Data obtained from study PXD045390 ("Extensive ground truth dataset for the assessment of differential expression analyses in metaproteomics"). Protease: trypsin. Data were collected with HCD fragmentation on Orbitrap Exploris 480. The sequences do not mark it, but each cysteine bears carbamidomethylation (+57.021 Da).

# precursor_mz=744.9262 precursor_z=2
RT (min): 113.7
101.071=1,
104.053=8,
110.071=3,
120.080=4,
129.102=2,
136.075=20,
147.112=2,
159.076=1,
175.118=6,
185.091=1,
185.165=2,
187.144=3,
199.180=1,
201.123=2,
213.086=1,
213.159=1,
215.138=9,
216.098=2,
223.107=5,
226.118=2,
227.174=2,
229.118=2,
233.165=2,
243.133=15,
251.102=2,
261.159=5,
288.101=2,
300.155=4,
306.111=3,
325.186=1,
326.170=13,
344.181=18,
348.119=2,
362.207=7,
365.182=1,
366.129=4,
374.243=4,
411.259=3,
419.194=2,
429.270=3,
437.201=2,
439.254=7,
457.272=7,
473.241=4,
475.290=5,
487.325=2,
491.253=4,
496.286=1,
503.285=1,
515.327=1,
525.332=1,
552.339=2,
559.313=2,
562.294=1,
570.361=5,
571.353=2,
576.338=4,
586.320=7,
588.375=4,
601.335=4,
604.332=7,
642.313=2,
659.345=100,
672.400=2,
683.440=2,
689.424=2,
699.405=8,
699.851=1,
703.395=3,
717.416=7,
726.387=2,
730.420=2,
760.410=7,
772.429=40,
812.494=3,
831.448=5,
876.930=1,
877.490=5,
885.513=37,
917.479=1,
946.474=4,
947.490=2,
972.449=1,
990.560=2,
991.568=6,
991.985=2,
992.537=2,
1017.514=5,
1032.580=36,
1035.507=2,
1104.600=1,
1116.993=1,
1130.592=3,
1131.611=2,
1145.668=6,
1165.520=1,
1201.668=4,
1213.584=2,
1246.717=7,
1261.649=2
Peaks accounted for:
* 175.118 = y1
* 491.253 = y4
* 562.294 = y5
* 659.345 = y6
* 772.429 = y7
* 885.513 = y8
* 1032.580 = y9
* 1145.668 = y10
* 1246.717 = y11
* 243.133 = b2
* 344.181 = b3
* 604.332 = b5
* 717.416 = b6
* 473.241 = y4-H2O
* 642.313 = y6-NH3
* 326.170 = b3-H2O
* 439.254 = b4-H2O
* 586.320 = b5-H2O
* 699.405 = b6-H2O
* 812.494 = b7-H2O
* 215.138 = a2
* 576.338 = a5
* 689.424 = a6
* 159.076 = int AS
* 199.180 = int LL-CO
* 216.098 = int SQ
* 227.174 = int LL
* 233.165 = int LF-CO
* 261.159 = int LF
* 362.207 = int TLF
* 374.243 = int LFL
* 475.290 = int TLFL
* 487.325 = int LFLL
* 101.071 = Q immonium
* 120.080 = F immonium
Interpretation: LETLFLLPASQTR, very high
Formula: C68H113N17O20 | Monoisotopic mass: 1487.8348 Da | Error: +2.1 ppm | Explained intensity: 67% | Observed mass: 1487.838 Da | Order taken from the database: L1-E2, S10-T12
Another precursor seems to contribute: YSDVQLEHMLADAGGMQLVR, 3+, precursor 745.03. Ions: b2 251.102, b3 366.129, y4 515.327, y6 703.395, y7 760.410, y8 831.448, y9 946.474, y10 1017.514, y11 1130.592